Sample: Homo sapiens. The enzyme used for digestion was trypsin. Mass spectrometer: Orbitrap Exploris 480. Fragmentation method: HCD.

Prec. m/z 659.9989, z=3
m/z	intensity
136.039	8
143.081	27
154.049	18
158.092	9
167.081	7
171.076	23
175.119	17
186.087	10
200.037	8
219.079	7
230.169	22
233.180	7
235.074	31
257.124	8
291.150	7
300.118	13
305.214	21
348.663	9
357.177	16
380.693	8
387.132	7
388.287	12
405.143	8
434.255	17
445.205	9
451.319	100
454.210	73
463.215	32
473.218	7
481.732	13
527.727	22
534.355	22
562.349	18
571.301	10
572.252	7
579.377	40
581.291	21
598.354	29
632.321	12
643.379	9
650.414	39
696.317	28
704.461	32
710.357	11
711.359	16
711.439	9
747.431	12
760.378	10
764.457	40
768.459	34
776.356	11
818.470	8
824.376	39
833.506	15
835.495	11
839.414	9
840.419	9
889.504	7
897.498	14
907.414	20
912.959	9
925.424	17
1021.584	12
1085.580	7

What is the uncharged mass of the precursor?
With 1.00728 as the proton mass, (m/z − 1.00728) × 3 = 1976.975 Da.

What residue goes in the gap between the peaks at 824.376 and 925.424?
The gap is 101.048, which matches threonine (T), residue mass 101.048.

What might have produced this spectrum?
(+304.21)-EM(+15.99)DQTM(+15.99)AANAQK(+304.21), very strong

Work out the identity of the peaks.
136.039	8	n/a
143.081	27	n/a
154.049	18	n/a
158.092	9	n/a
167.081	7	n/a
171.076	23	n/a
175.119	17	n/a
186.087	10	n/a
200.037	8	n/a
219.079	7	n/a
230.169	22	n/a
233.180	7	n/a
235.074	31	n/a
257.124	8	int AAN
291.150	7	n/a
300.118	13	n/a
305.214	21	intact tag
348.663	9	n/a
357.177	16	n/a
380.693	8	n/a
387.132	7	n/a
388.287	12	n/a
405.143	8	n/a
434.255	17	b1
445.205	9	n/a
451.319	100	y1
454.210	73	n/a
463.215	32	n/a
473.218	7	n/a
481.732	13	n/a
527.727	22	n/a
534.355	22	n/a
562.349	18	y2-NH3
571.301	10	n/a
572.252	7	n/a
579.377	40	y2
581.291	21	b2
598.354	29	n/a
632.321	12	b3-CH4SO
643.379	9	n/a
650.414	39	y3
696.317	28	b3
704.461	32	n/a
710.357	11	n/a
711.359	16	n/a
711.439	9	n/a
747.431	12	y4-NH3
760.378	10	b4-CH4SO
764.457	40	y4
768.459	34	n/a
776.356	11	n/a
818.470	8	y5-NH3
824.376	39	b4
833.506	15	n/a
835.495	11	y5
839.414	9	n/a
840.419	9	n/a
889.504	7	y6-NH3
897.498	14	n/a
907.414	20	b5-H2O
912.959	9	n/a
925.424	17	b5
1021.584	12	n/a
1085.580	7	n/a